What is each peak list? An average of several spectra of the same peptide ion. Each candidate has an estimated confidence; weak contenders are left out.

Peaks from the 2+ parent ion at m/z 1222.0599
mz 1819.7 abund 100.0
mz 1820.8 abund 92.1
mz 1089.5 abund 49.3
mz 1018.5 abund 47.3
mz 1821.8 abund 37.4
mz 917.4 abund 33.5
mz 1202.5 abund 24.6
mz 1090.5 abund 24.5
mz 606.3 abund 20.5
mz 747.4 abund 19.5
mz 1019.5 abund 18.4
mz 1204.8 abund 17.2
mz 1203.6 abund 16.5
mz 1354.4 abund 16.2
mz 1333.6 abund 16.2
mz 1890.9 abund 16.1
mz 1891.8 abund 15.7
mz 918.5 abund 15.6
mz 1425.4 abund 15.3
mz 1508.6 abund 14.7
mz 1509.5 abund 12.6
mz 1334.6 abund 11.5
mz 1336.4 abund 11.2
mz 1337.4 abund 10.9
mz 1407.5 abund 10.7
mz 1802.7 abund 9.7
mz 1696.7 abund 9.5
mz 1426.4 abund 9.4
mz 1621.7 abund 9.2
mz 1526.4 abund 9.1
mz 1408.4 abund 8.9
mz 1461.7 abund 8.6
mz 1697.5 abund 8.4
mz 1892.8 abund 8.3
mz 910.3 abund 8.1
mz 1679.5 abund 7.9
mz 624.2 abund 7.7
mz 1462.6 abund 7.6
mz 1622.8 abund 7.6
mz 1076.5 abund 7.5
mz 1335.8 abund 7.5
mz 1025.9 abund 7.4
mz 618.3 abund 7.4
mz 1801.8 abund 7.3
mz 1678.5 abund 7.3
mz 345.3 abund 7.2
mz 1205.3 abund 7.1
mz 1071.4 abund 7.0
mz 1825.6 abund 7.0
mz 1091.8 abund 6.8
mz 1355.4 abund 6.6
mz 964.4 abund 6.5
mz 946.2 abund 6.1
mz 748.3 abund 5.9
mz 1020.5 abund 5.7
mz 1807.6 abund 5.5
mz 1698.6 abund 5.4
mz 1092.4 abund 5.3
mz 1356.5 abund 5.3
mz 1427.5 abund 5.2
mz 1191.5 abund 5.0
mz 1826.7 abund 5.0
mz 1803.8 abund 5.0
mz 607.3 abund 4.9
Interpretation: YGATC[Carbamidomethyl]APTC[Carbamidomethyl]QMLATGIEC[Carbamidomethyl]IPTK
Match probability: 99%
Modifications: carbamidomethylation on C5, carbamidomethylation on C9 and carbamidomethylation on C18
Molecular formula: C102H167N27O34S4
Calculated mass: 2442.1052 Da
Cleavages seen: 14 of 21
Organism: Gallus gallus
Order not fixed by the main ion series: Y1-A3, P7-T8, G15-I16, C18-I19, P20-K22
Interpreted peaks: 345.3 [y3+], 606.3 [b6-H2O+], 607.3 [b6-H2O+ iso1], 618.3 [y5+], 624.2 [b6+], 747.4 [y6+], 748.3 [y6+ iso1], 910.3 [y16++], 917.4 [y8+], 918.5 [y8+ iso1], 946.2 [y17++], 964.4 [b9-H2O+], 1018.5 [y9+], 1019.5 [y9+ iso1], 1025.9 [y18++], 1071.4 [y10-H2O+], 1076.5 [y19++], 1089.5 [y10+], 1090.5 [y10+ iso1], 1092.4 [b10-H2O+], 1202.5 [y11+], 1203.6 [y11+ iso1], 1333.6 [y12+], 1334.6 [y12+ iso1], 1336.4 [b12-H2O+], 1337.4 [b12-H2O+ iso1], 1354.4 [b12+], 1355.4 [b12+ iso1], 1407.5 [b13-H2O+], 1408.4 [b13-H2O+ iso1], 1425.4 [b13+], 1426.4 [b13+ iso1], 1461.7 [y13+], 1462.6 [y13+ iso1], 1508.6 [b14-H2O+], 1526.4 [b14+], 1621.7 [y14+], 1622.8 [y14+ iso1], 1678.5 [b16-H2O+], 1696.7 [b16+], 1697.5 [b16+ iso1], 1801.8 [y16-H2O+], 1802.7 [y16-NH3+], 1803.8 [y16-NH3+ iso1], 1807.6 [b17-H2O+], 1819.7 [y16+], 1820.8 [y16+ iso1], 1825.6 [b17+], 1826.7 [b17+ iso1], 1890.9 [y17+], 1891.8 [y17+ iso1]

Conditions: The sample material stems from Gallus gallus. The data were collected using CID fragmentation. Fragment m/z values are accurate only to about 0.5.